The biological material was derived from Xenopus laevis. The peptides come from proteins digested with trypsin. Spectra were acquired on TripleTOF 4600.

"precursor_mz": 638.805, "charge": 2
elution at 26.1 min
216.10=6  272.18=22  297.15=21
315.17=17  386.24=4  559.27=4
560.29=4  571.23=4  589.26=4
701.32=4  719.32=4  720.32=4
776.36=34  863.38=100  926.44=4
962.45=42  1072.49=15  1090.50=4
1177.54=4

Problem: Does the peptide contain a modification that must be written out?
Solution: Yes, the following: carbamidomethylation on C7.

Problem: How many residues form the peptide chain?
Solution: It has 12 residues.

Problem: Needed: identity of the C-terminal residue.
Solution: Arginine, i.e. R.

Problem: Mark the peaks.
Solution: y5 = 559.27, y6 = 719.32, y8 = 863.38, y9 = 962.45, y10 = 1090.50, y11 = 1177.54, y11++ = 589.26, b3 = 315.17, y6-H2O = 701.32, y10-H2O = 1072.49, b3-H2O = 297.15

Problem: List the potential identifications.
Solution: {"VSQVSGC(cam)SAEPR": "99%"}

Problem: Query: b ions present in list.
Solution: b3.